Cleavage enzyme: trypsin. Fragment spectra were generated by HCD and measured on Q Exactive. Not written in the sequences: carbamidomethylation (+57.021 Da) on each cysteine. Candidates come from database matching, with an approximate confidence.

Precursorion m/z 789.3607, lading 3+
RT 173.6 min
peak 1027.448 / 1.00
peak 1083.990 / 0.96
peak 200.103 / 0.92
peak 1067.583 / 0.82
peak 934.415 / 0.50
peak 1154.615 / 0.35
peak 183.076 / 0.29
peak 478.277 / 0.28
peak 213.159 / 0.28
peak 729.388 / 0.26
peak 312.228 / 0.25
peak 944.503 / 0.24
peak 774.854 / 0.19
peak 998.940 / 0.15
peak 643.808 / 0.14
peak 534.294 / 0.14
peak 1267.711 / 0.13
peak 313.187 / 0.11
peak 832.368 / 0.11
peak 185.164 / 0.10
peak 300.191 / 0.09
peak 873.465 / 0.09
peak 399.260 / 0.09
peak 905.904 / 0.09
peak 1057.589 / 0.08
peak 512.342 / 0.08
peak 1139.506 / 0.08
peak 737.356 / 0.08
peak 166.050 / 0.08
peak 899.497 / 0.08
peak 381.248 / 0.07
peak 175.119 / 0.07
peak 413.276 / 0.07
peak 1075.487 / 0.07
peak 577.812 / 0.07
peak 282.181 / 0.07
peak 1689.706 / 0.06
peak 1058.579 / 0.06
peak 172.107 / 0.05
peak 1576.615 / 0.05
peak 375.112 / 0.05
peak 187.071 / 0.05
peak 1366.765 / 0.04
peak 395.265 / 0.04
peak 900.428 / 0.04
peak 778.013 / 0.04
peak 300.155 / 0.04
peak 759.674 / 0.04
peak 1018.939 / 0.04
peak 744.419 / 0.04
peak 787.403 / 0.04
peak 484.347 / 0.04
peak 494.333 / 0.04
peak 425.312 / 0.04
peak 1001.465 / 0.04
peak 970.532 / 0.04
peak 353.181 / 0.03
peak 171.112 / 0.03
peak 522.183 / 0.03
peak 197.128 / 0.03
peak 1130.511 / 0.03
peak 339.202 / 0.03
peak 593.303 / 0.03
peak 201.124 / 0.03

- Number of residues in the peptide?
  21 residues in total.

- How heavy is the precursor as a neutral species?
  Take the m/z, subtract 1.00728, multiply what remains by 3, and you get 2365.060 Da.

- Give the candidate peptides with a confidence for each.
  AQLGEGFDFDRETYGSDGVFR
Conf.: very strong
Runners-up: -

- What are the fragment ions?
  int(LG) 171.112 | a2 172.107 | y1 175.119 | b2-NH3 183.076 | int(GE) 187.071 | b2 200.103 | int(LGE) 300.155 | b3 313.187 | b4-NH3 353.181 | y4 478.277 | y5 593.303 | y11²⁺ 643.808 | y7 737.356 | y13²⁺ 774.854 | y14²⁺ 832.368 | y8 900.428 | y15²⁺ 905.904 | y16²⁺ 934.415 | y17²⁺ 998.940 | y9 1001.465 | y18-NH3²⁺ 1018.939 | y18²⁺ 1027.448 | y19²⁺ 1083.990 | y10 1130.511 | y20-NH3²⁺ 1139.506
Likely co-fragmented peptide: VLVLSPAGLPAGTLDR/2 at m/z 789.96, with b2 213.159 | b3 312.228 | b4 425.312 | b5 512.342 | y7 729.388 | y9 899.497 | y10 970.532 | y11 1067.583 | y12 1154.615 | y14 1366.765